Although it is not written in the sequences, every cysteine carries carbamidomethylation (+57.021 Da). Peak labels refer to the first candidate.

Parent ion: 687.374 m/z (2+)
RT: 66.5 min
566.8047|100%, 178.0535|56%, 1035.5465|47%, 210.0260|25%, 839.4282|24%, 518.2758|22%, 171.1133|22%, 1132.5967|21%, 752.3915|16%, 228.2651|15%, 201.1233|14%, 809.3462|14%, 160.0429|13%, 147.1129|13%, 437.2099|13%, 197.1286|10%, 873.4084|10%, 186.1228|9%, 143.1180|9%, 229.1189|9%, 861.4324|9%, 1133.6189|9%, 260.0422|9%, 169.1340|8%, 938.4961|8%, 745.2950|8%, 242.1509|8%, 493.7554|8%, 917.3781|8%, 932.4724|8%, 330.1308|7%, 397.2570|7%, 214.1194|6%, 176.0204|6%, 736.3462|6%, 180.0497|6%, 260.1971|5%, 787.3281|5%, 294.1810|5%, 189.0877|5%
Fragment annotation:
* 143.12 = a2
* 147.11 = y1
* 169.13 = int(PV-CO)
* 171.11 = b2
* 197.13 = int(PV)
* 242.15 = b3
* 260.20 = y2
* 294.18 = int(PPV)
* 397.26 = y3
* 518.28 = y9^2
* 566.80 = y10^2
* 752.39 = y6
* 839.43 = y7
* 938.50 = y8
* 1035.55 = y9
* 1132.60 = y10
Interpretation: VAAPPVSPEEHLK (0.99)
Modifications: none
Intensity explained: 54%
Measured neutral mass: 1372.733 Da
Cleavage: one end was not made by the enzyme
Order not fixed by the main ion series: V1-A2, P8-E10

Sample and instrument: The sample was sourced from Temnothorax nylanderi. Protease used: trypsin. Spectra were acquired by HCD fragmentation; the instrument was Q Exactive HF.